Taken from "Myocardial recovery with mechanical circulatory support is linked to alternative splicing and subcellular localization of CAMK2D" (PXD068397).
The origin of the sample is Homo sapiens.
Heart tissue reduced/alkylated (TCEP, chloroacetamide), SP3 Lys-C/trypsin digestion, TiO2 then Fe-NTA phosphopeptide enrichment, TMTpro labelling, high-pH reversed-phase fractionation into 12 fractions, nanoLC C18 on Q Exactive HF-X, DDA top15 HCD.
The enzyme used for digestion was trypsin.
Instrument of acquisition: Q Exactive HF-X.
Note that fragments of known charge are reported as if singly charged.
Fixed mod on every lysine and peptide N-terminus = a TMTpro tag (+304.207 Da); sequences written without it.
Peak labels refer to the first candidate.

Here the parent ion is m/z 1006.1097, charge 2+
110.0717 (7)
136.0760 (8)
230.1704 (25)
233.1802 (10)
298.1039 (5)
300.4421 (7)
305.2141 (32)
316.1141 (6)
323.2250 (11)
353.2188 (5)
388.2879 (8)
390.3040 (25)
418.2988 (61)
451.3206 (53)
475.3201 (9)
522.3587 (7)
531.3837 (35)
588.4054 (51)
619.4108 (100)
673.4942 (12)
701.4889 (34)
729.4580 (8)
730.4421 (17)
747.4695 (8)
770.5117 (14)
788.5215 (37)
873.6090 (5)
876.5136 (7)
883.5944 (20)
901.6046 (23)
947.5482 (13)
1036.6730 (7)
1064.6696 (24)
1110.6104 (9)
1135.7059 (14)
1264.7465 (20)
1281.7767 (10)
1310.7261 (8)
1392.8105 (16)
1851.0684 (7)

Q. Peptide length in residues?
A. The peptide has 13 residues.

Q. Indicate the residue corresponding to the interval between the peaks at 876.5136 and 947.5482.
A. The residue matching the gap of 71.0346 is alanine (A), residue mass 71.0371.

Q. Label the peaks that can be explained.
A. y1 at 451.3206; y2 at 522.3587; y3 at 619.4108; y4 at 747.4695; y5 at 876.5136; y6 at 947.5482; y7 at 1110.6104; y9 at 1310.7261; b1 at 418.2988; b2 at 531.3837; b3 at 588.4054; b4 at 701.4889; b5 at 788.5215; b6 at 901.6046; b7 at 1064.6696; b8 at 1135.7059; b9 at 1264.7465; b10 at 1392.8105; y4-H2O at 729.4580; y4-NH3 at 730.4421; b5-H2O at 770.5117; b6-H2O at 883.5944; a1 at 390.3040; a4 at 673.4942; a6 at 873.6090; a7 at 1036.6730; immonium Y at 136.0760; tag ion at 305.2141

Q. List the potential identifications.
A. LLGISLYAEQPAK - almost certain